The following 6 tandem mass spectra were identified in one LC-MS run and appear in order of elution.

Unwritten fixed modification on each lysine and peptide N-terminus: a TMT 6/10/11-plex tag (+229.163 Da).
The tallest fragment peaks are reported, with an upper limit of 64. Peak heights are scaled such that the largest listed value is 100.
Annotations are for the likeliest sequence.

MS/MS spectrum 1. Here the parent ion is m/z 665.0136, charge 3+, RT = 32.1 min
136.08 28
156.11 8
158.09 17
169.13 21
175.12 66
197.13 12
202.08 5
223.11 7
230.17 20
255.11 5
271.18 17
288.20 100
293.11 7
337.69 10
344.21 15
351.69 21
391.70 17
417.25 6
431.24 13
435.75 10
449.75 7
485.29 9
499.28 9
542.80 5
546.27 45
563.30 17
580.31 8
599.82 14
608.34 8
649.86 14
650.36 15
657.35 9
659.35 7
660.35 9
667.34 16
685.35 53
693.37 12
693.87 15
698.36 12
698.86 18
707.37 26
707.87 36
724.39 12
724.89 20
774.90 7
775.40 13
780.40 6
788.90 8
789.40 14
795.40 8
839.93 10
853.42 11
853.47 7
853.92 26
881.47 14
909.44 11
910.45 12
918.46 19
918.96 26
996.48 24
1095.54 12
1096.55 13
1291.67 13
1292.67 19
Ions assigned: 175.12 [y1] | 288.20 [y2] | 417.25 [y3] | 580.31 [y4] | 667.34 [y5] | 795.40 [y6] | 909.44 [y7] | 996.48 [y8] | 1095.54 [y9] | 1291.67 [y11] | 724.39 [y12(2+)] | 344.21 [b1] | 431.24 [b2] | 546.27 [b3] | 351.69 [b4(2+)] | 449.75 [b6(2+)] | 499.28 [b7(2+)] | 542.80 [b8(2+)] | 599.82 [b9(2+)] | 707.37 [b11(2+)] | 788.90 [b12(2+)] | 853.42 [b13(2+)] | 158.09 [y1-NH3] | 271.18 [y2-NH3] | 685.35 [b4-NH3] | 391.70 [b5-NH3(2+)] | 881.47 [b6-NH3] | 698.36 [b11-H2O(2+)] | 659.35 [precursor-NH3(3+)] | 169.13 [internal PV-CO] | 197.13 [internal PV] | 202.08 [internal SN] | 293.11 [internal YE] | 136.08 [Imm-Y] | 230.17 [tag ion] | 698.86 [b11-H2O(2+) M+1] | 707.87 [b11(2+) M+1] | 724.89 [y12(2+) M+1] | 789.40 [b12(2+) M+1] | 910.45 [y7 M+1] | 1096.55 [y9 M+1] | 1292.67 [y11 M+1]
Best hit: NSDRPVVSNQSYEIR (high, 99%)
Calculated monoisotopic mass: 1992.0228 Da | Order not shown by the fragments: P5-V6

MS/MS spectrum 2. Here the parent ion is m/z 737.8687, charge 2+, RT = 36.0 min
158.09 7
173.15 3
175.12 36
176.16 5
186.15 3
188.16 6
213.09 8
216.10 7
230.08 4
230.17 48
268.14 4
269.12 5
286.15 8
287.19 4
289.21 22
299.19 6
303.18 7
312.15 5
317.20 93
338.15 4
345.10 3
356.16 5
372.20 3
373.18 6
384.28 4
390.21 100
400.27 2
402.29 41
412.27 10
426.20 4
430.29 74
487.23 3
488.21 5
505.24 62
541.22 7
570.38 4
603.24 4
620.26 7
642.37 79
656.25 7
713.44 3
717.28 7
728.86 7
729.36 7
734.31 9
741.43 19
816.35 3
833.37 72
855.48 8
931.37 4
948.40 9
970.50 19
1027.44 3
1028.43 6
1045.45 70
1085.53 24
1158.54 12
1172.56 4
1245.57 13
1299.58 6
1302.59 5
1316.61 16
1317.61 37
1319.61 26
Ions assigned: 175.12 [y1] | 303.18 [y2] | 390.21 [y3] | 505.24 [y4] | 620.26 [y5] | 734.31 [y6] | 833.37 [y7] | 948.40 [y8] | 1045.45 [y9] | 1158.54 [y10] | 317.20 [b1] | 430.29 [b2] | 642.37 [b4] | 741.43 [b5] | 855.48 [b6] | 970.50 [b7] | 1085.53 [b8] | 1172.56 [b9] | 158.09 [y1-NH3] | 286.15 [y2-NH3] | 372.20 [y3-H2O] | 373.18 [y3-NH3] | 487.23 [y4-H2O] | 488.21 [y4-NH3] | 603.24 [y5-NH3] | 717.28 [y6-NH3] | 816.35 [y7-NH3] | 931.37 [y8-NH3] | 1027.44 [y9-H2O] | 1028.43 [y9-NH3] | 412.27 [b2-H2O] | 289.21 [a1] | 402.29 [a2] | 713.44 [a5] | 728.86 [precursor-H2O(2+)] | 729.36 [precursor-NH3(2+)] | 213.09 [internal PD] | 216.10 [internal SQ] | 230.08 [internal ND] | 312.15 [internal PDV] | 345.10 [internal NDD] | 426.20 [internal PDVN] | 541.22 [internal PDVND] | 656.25 [internal PDVNDD] | 230.17 [tag ion]
Best hit: SLPDVNDDSQR (high, 99%)
Calculated monoisotopic mass: 1473.7262 Da | Order not shown by the fragments: none

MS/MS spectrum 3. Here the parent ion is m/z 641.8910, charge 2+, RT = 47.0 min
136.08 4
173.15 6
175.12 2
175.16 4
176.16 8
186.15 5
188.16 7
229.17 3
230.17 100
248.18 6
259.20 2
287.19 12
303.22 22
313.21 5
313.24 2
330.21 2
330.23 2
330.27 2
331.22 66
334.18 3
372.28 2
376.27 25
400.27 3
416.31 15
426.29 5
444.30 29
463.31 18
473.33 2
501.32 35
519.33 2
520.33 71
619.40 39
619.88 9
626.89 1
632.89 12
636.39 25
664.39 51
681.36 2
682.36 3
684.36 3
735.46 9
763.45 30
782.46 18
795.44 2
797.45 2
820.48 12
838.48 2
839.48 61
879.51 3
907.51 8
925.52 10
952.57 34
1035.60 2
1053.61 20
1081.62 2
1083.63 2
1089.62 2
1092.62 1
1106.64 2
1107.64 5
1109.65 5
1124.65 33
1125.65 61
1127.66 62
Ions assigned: 376.27 [y1] | 463.31 [y2] | 520.33 [y3] | 619.40 [y4] | 782.46 [y5] | 839.48 [y6] | 952.57 [y7] | 331.22 [b1] | 444.30 [b2] | 501.32 [b3] | 664.39 [b4] | 763.45 [b5] | 820.48 [b6] | 907.51 [b7] | 426.29 [b2-H2O] | 303.22 [a1] | 416.31 [a2] | 473.33 [a3] | 636.39 [a4] | 735.46 [a5] | 879.51 [a7] | 632.89 [precursor-H2O(2+)] | 334.18 [internal IGY] | 136.08 [Imm-Y] | 230.17 [tag ion]
Best hit: TIGYVGSK (high, 99%)
Calculated monoisotopic mass: 1281.7698 Da | From protein: Sialin (VGlut2, Q7K2N3) | Order not shown by the fragments: none

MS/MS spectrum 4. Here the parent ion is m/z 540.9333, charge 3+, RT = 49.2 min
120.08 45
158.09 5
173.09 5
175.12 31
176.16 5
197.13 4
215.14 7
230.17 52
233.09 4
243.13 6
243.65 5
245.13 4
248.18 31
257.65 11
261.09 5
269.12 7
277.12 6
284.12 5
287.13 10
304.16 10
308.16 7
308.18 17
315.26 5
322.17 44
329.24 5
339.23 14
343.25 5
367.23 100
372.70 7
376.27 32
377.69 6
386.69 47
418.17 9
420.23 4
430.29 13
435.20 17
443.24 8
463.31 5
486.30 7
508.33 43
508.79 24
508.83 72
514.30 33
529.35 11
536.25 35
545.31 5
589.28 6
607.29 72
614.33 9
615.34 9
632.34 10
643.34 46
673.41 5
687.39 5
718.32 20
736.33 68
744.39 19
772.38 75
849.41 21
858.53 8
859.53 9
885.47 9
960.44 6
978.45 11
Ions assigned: 175.12 [y1] | 304.16 [y2] | 435.20 [y3] | 536.25 [y4] | 607.29 [y5] | 736.33 [y6] | 849.41 [y7] | 978.45 [y8] | 367.23 [b1] | 514.30 [b2] | 257.65 [b2(2+)] | 643.34 [b3] | 322.17 [b3(2+)] | 772.38 [b4] | 386.69 [b4(2+)] | 885.47 [b5] | 443.24 [b5(2+)] | 158.09 [y1-NH3] | 287.13 [y2-NH3] | 418.17 [y3-NH3] | 589.28 [y5-H2O] | 718.32 [y6-H2O] | 960.44 [y8-H2O] | 377.69 [b4-H2O(2+)] | 339.23 [a1] | 486.30 [a2] | 615.34 [a3] | 744.39 [a4] | 173.09 [internal AT] | 215.14 [internal EL-CO] | 233.09 [internal TM] | 243.13 [internal EL] | 261.09 [internal ME] | 277.12 [internal FE] | 120.08 [Imm-F] | 230.17 [tag ion]
Best hit: HFEELEATMER (high, 99%)
Calculated monoisotopic mass: 1619.7816 Da | From protein: Brahma associated protein 155 kDa (mor, Q9VF03) | Order not shown by the fragments: none

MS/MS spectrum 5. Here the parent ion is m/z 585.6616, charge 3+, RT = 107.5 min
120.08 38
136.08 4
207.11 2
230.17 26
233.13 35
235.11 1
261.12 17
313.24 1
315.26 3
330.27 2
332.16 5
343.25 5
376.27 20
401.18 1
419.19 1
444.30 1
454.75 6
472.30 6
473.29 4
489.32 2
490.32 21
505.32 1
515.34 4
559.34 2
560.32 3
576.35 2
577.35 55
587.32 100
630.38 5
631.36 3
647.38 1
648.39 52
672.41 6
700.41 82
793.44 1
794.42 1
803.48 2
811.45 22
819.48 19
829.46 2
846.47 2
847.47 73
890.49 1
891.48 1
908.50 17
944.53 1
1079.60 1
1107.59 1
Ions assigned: 376.27 [y1] | 490.32 [y2] | 577.35 [y3] | 648.39 [y4] | 811.45 [y5] | 908.50 [y6] | 454.75 [y6(2+)] | 343.25 [b1] | 472.30 [b2] | 587.32 [b3] | 700.41 [b4] | 847.47 [b5] | 944.53 [b6] | 1107.59 [b7] | 473.29 [y2-NH3] | 559.34 [y3-H2O] | 560.32 [y3-NH3] | 630.38 [y4-H2O] | 631.36 [y4-NH3] | 793.44 [y5-H2O] | 794.42 [y5-NH3] | 890.49 [y6-H2O] | 891.48 [y6-NH3] | 829.46 [b5-H2O] | 315.26 [a1] | 444.30 [a2] | 672.41 [a4] | 819.48 [a5] | 1079.60 [a7] | 207.11 [internal YA-CO] | 233.13 [internal PY-CO] | 235.11 [internal YA] | 261.12 [internal PY] | 332.16 [internal PYA] | 419.19 [internal PYAS] | 120.08 [Imm-F] | 136.08 [Imm-Y] | 230.17 [tag ion]
Best hit: LEDLFPYASNK (high, 99%)
Calculated monoisotopic mass: 1753.9656 Da | From protein: JIL-1 anchoring and stabilizing protein, isoform A (Jasper, Q9VAA9) | Order not shown by the fragments: none

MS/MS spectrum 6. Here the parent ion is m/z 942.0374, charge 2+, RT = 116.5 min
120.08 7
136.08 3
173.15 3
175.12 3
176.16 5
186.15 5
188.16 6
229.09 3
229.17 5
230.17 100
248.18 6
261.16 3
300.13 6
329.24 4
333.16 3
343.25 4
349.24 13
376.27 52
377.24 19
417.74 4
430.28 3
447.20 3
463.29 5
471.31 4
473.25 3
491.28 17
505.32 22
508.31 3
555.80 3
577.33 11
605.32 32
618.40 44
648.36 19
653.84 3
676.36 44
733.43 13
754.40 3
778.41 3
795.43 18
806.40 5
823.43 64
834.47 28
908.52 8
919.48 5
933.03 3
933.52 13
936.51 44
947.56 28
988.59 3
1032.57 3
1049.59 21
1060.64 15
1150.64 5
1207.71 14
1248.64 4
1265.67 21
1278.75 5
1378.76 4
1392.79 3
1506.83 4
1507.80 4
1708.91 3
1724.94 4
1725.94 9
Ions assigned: 376.27 [y1] | 505.32 [y2] | 618.40 [y3] | 733.43 [y4] | 834.47 [y5] | 947.56 [y6] | 1060.64 [y7] | 1207.71 [y8] | 1278.75 [y9] | 1392.79 [y10] | 1506.83 [y11] | 377.24 [b1] | 491.28 [b2] | 605.32 [b3] | 676.36 [b4] | 823.43 [b5] | 936.51 [b6] | 1049.59 [b7] | 1150.64 [b8] | 1265.67 [b9] | 1378.76 [b10] | 1507.80 [b11] | 806.40 [b5-NH3] | 919.48 [b6-NH3] | 1032.57 [b7-NH3] | 1248.64 [b9-NH3] | 349.24 [a1] | 463.29 [a2] | 577.33 [a3] | 648.36 [a4] | 795.43 [a5] | 908.52 [a6] | 933.03 [precursor-H2O(2+)] | 933.52 [precursor-NH3(2+)] | 229.09 [internal NN] | 261.16 [internal FI] | 300.13 [internal NNA] | 333.16 [internal NAF] | 447.20 [internal NNAF] | 120.08 [Imm-F] | 230.17 [tag ion]
Best hit: FNNAFIITDIEK (high, 99%)
Calculated monoisotopic mass: 1882.0606 Da | From protein: RE02581p (Nrd1, Q5U158) | Order not shown by the fragments: none

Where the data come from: Taxonomy: Drosophila melanogaster. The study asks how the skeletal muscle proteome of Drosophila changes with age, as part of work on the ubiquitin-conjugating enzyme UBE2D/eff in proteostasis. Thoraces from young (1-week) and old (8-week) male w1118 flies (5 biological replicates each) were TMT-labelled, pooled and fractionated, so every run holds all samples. Conditions of this sample: run type: fraction series; strain: w1118; material: thorax (skeletal muscle), male; mixed conditions: age 1 week and 8 weeks; fraction: 3. The enzyme used for digestion was trypsin. Spectra were acquired by HCD fragmentation; the instrument was Orbitrap Fusion.